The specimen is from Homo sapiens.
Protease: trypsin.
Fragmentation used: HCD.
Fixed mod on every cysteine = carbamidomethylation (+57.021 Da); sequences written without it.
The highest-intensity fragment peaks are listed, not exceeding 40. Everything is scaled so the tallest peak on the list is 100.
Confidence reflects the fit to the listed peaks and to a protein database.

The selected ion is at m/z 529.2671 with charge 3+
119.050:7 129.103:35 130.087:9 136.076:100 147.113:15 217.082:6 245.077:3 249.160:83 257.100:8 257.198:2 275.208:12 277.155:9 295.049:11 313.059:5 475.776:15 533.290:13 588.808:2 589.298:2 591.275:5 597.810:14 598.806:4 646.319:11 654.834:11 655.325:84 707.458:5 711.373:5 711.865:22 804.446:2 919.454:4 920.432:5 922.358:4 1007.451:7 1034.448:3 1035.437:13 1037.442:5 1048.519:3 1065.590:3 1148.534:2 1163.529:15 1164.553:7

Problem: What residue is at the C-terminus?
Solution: That is lysine (K).

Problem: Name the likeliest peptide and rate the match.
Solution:
1. YIDEN(+0.98)QDRYIKK (95%)

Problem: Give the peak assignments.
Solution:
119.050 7 none
129.103 35 y1-H2O
130.087 9 y1-NH3
136.076 100 Y immonium
147.113 15 y1
217.082 6 int DE-CO
245.077 3 int DE
249.160 83 a2
257.100 8 none
257.198 2 y2-H2O
275.208 12 y2
277.155 9 b2
295.049 11 none
313.059 5 none
475.776 15 y7++
533.290 13 y8++
588.808 2 y9-H2O++
589.298 2 y9-NH3++
591.275 5 none
597.810 14 y9++
598.806 4 none
646.319 11 y10-H2O++
654.834 11 none
655.325 84 y10++
707.458 5 y5
711.373 5 none
711.865 22 y11++
804.446 2 none
919.454 4 none
920.432 5 none
922.358 4 none
1007.451 7 a8
1034.448 3 none
1035.437 13 b8
1037.442 5 none
1048.519 3 none
1065.590 3 none
1148.534 2 none
1163.529 15 none
1164.553 7 none

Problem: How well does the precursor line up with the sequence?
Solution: m/z calculated: 529.2667. Resulting error: +0.7 ppm.

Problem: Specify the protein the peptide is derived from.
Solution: Cytosolic non-specific dipeptidase (CNDP2, Q96KP4), residues 10 to 21.